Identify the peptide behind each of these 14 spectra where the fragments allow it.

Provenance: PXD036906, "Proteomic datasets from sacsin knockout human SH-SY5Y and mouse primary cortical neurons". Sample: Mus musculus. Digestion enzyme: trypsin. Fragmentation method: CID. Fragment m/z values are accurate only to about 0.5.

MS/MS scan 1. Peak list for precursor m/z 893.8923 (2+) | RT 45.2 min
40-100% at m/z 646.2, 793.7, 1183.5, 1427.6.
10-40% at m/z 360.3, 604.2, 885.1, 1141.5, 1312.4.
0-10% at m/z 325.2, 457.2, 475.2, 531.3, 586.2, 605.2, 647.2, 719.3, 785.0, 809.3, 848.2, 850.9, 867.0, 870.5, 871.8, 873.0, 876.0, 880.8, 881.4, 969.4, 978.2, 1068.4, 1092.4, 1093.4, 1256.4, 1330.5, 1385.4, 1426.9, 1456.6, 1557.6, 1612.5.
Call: [TMT6plex]-TAEDYC[Carbamidomethyl]VDEN[Deamidated]GQR (0.99)
Peaks accounted for:
ion	m/z
y3 or y6++	360.3
y4-H2O	457.2
y4	475.2
b3	531.3
y5-H2O	586.2
y5	604.2
y5 M+1	605.2
b4	646.2
b4 M+1	647.2
y6	719.3
b5	809.3
precursor-H2O++	885.1
b6	969.4
y8	978.2
b7	1068.4
y9	1141.5
b8	1183.5
y10	1256.4
b9	1312.4
y11	1385.4
b10	1427.6
b12	1612.5

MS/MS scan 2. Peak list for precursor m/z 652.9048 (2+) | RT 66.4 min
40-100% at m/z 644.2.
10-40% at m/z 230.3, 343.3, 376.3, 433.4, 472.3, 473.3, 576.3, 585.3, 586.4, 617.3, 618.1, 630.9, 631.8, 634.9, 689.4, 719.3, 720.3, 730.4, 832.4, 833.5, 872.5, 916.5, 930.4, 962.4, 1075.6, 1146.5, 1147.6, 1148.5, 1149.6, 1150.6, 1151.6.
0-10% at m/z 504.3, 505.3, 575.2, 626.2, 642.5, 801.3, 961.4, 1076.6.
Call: [TMT6plex]-LELGTQGK[TMT6plex] picked at isotope +1 (0.99)
Peaks accounted for:
ion	m/z
b1	343.3
y1	376.3
y2	433.4
b2	472.3
b3	585.3
b4	642.5
precursor-NH3++	644.2
y5	719.3
y6	832.4
y7	961.4

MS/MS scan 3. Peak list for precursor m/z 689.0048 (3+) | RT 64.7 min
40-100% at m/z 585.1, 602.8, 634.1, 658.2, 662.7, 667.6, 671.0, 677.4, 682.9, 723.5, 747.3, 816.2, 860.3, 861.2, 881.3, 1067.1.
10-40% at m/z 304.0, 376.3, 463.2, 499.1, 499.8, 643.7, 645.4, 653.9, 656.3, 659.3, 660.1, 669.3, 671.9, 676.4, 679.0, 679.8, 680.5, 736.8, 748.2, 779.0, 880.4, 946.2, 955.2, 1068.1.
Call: [TMT6plex]-IQYLIHC[Carbamidomethyl]QWC[Carbamidomethyl]EER picked at isotope +1 (0.99)
Peaks accounted for:
ion	m/z
y2	304.0
b6++	499.1
y8++	602.8
b3	634.1
b8++	643.7
b9++	736.8
b4	747.3
y5	779.0
b10++	816.2
b5	860.3
b11++	881.3
y7	1067.1
y7 M+1	1068.1

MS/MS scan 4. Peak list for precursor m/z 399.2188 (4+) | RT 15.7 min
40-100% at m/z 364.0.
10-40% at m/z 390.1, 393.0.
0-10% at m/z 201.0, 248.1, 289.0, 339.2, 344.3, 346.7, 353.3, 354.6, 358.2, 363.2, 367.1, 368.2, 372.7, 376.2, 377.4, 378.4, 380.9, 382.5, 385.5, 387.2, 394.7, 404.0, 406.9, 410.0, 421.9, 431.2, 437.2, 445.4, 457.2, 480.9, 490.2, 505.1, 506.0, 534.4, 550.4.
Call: [TMT6plex]-HQWAHAEEK[TMT6plex] (0.99)
Peaks accounted for:
ion	m/z
y4++	353.3
b7+++	364.0
b1	367.1
b1 M+1	368.2
y1	376.2
precursor-H2O++++	394.7
b5++	445.4
y2	505.1
y2 M+1	506.0
y7++	550.4

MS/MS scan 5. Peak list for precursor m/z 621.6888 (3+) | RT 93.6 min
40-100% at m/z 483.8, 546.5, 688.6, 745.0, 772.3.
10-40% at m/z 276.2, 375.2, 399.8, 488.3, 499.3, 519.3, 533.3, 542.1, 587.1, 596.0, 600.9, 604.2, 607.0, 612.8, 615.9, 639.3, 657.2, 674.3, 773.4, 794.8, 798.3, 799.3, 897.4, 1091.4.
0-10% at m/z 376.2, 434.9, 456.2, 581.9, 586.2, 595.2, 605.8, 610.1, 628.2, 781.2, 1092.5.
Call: [TMT6plex]-VAVSADPN[Ammonia-loss]VPNVIVTR (0.75)
Peaks accounted for:
ion	m/z
y2	276.2
y3	375.2
y7++	399.8
b8++	483.8
y4	488.3
b3	499.3
b9++	533.3
y10++	546.5
b10++	581.9
b4	586.2
y5	587.1
y11++	604.2
precursor-H2O+++	615.9
y12++ or b5-H2O	639.3
b5	657.2
b12++	688.6
b13++	745.0
b6	772.3
b6 M+1	773.4
b14++	794.8
y7	798.3
y7 M+1	799.3
y8	897.4
y10	1091.4
y10 M+1	1092.5

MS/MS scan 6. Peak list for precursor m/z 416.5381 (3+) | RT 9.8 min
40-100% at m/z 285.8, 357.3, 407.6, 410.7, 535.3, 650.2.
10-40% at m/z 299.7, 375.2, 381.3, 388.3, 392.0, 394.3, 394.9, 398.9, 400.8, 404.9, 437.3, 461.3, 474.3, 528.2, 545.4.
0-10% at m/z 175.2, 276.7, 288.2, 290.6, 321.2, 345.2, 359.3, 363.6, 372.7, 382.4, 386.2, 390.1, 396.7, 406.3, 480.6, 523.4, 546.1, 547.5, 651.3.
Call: [TMT6plex]-SGSHDC[Carbamidomethyl]SLR (0.50); else [TMT6plex]-SGSHDC[Carbamidomethyl]SIR (0.50)
Peaks accounted for (best match):
ion	m/z
y1	175.2
y2	288.2
b4++	299.7
b5++	357.3
y3	375.2
y6++	394.3
precursor-H2O+++	410.7
b6++	437.3
b3	461.3
b8-H2O++	528.2
y4	535.3
y5	650.2
y5 M+1	651.3

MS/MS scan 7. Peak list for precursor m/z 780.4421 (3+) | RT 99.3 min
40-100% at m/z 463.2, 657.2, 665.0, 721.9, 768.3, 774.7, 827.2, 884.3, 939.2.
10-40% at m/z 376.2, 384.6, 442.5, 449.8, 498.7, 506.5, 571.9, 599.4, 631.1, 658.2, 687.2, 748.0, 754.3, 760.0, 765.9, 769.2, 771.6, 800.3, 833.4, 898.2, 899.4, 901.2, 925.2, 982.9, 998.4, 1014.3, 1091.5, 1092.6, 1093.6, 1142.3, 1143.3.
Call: [TMT6plex]-DNIDITLQWLIQH[Carbamidomethyl]SK[TMT6plex] (0.90)
Peaks accounted for:
ion	m/z
y1	376.2
y5++	449.8
y2	463.2
b7-H2O++	498.7
y6++	506.5
b8++ or b3	571.9
y7++	599.4
y3	657.2
y3 M+1	658.2
b9++	665.0
b4	687.2
b5	800.3
y11++	827.2
y12++	884.3
y5	898.2
y5 M+1	899.4
b6	901.2
b13++	939.2
b14++	982.9
y14++	998.4
b7	1014.3
b8	1142.3

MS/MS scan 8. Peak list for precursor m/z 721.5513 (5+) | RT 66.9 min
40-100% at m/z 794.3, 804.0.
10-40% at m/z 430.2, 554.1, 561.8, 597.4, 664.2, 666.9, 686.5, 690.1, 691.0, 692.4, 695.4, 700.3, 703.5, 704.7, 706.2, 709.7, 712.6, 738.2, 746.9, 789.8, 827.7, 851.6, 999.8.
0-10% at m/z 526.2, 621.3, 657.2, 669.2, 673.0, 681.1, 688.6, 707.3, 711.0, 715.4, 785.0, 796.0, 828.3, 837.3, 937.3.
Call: [TMT6plex]-AEPHEEEAAGELLPGQHEHSDC[Carbamidomethyl]LVALGHQGR picked at isotope +1 (0.99)
Peaks accounted for:
ion	m/z
b2	430.2
b7++	526.2
y5	554.1
b8++	561.8
b9++	597.4
y12++	657.2
b4	664.2
y18+++	666.9
b11++	690.1
y7	738.2
b12++	746.9
y21+++	785.0
y14++	789.8
y22+++	804.0
y8	837.3
y24+++ or b14++	851.6

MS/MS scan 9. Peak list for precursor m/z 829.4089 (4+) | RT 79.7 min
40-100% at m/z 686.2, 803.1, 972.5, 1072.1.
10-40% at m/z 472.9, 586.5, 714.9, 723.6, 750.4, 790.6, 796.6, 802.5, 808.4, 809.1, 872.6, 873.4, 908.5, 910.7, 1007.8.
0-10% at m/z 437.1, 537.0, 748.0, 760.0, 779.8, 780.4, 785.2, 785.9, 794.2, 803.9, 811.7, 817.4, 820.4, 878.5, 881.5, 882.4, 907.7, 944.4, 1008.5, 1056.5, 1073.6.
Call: [TMT6plex]-LGEDSAAAQVQAGAAQGGAEPAELREEAAC[Carbamidomethyl]R picked at isotope +2 (0.70); else [TMT6plex]-LGEDSAAAQ[Deamidated]VQAGAAQGGAEPAELREEAAC[Carbamidomethyl]R picked at isotope +1 (0.10); else [TMT6plex]-LGEDSAAAQVQAGAAQ[Deamidated]GGAEPAELREEAAC[Carbamidomethyl]R picked at isotope +1 (0.05)
Peaks accounted for (best match):
ion	m/z
b8++	472.9
b10++	586.5
y22+++	748.0
y14++	779.8
y23+++	790.6
b6	802.5
y15++	808.4
y16++	872.6
b8	944.4
y20++	1007.8

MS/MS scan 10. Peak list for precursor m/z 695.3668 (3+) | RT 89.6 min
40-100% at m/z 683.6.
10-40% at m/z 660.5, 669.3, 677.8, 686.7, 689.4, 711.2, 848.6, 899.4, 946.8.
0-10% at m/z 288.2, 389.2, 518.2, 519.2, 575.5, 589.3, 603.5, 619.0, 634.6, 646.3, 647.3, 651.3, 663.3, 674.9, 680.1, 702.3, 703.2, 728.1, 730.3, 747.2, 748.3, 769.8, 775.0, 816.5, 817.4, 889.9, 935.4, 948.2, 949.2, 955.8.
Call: [TMT6plex]-LFVGGLDW[Dioxidation]STTQETLR (0.85)
Peaks accounted for:
ion	m/z
y2	288.2
y3	389.2
y4	518.2
y4 M+1	519.2
b3	589.3
y10++	634.6
y5	646.3
y5 M+1	647.3
b10-H2O++	660.5
b10++	669.3
precursor-H2O+++	689.4
y6-NH3	730.3
b6	816.5
b6 M+1	817.4
b13++	848.6
b14-H2O++	889.9
b14++	899.4
y8	935.4

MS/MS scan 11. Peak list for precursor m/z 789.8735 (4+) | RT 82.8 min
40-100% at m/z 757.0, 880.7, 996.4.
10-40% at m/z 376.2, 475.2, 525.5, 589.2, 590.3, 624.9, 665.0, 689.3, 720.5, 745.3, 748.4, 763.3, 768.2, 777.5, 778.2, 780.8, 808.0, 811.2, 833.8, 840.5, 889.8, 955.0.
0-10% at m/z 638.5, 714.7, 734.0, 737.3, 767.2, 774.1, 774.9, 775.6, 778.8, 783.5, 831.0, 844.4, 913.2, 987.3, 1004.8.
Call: [TMT6plex]-NFQDFDC[Carbamidomethyl]QEHDIETPHGMVHVTIR picked at isotope +2 (0.55)
Peaks accounted for:
ion	m/z
y9++	525.5
y12++	689.3
y18+++	720.5
y13++	745.3
y20+++	808.0
b12-H2O++	880.7
b12++ or b20+++	889.8
b6	996.4

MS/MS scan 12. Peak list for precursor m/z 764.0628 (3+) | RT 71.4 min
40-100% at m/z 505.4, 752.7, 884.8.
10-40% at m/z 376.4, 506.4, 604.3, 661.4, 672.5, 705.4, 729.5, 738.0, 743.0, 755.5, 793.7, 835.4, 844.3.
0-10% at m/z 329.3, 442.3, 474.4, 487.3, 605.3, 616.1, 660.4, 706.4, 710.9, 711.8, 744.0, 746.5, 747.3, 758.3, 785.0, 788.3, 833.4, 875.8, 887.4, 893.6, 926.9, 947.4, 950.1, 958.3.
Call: [TMT6plex]-AC[Carbamidomethyl]PTEVNDNLNQTVEK[TMT6plex] (0.99)
Peaks accounted for:
ion	m/z
y1	376.4
y6++	474.4
y2-H2O	487.3
y2	505.4
y2 M+1	506.4
y3	604.3
y3 M+1	605.3
b10++	672.5
y4	705.4
y4 M+1	706.4
b11++	729.5
y11-H2O++	743.0
precursor-H2O+++	758.3
b5	788.3
b12++	793.7
y5	833.4
b13-H2O++ or b13-NH3++	835.4
b13++	844.3
b6	887.4
b14++	893.6
y6	947.4
b15++	958.3

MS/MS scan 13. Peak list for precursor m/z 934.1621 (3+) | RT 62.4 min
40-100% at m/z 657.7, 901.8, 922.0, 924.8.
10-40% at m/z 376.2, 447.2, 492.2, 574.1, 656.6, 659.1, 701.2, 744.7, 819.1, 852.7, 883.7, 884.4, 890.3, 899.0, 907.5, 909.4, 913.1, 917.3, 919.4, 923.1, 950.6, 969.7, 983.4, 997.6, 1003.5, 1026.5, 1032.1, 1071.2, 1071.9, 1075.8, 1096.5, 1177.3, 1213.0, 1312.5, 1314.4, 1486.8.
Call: [TMT6plex]-LGSTAPQVLN[Deamidated]TSSPAQQAENEAK[TMT6plex] (0.90)
Peaks accounted for:
ion	m/z
y1	376.2
y2	447.2
b8++	492.2
b11++	656.6
y10++	657.7
b5	659.1
y11++	701.2
y12++	744.7
b15-H2O++ or y5	819.1
y14++	852.7
b7	884.4
y6	890.3
y15++	909.4
b8	983.4
y18++	1071.9
b9	1096.5
b21++	1177.3
b22++	1213.0
b11	1312.5
y10	1314.4
b13	1486.8

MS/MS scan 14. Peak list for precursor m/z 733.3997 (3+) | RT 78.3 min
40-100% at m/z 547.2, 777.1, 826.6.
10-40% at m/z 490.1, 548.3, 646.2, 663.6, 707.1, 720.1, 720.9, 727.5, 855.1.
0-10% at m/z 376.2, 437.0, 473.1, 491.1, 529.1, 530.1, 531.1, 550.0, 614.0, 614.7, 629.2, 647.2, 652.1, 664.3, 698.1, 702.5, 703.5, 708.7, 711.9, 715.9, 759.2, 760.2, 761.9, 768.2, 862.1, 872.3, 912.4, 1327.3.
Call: [TMT6plex]-TYSW[Dioxidation]DNAQVILVGNK[TMT6plex] (0.40); else [TMT6plex]-TYSW[Dioxidation]DNAQVLLVGNK[TMT6plex] (0.40)
Peaks accounted for (best match):
ion	m/z
y1	376.2
y2-NH3	473.1
y2	490.1
y2 M+1	491.1
y3-NH3	530.1
y3-NH3 M+1	531.1
y3	547.2
y3 M+1	548.3
y4-NH3	629.2
y4	646.2
y4 M+1	647.2
b9++	663.6
b10++	720.1
precursor-H2O+++	727.5
y5	759.2
y5 M+1	760.2
b11++	777.1
b12++	826.6
b13++	855.1
y6	872.3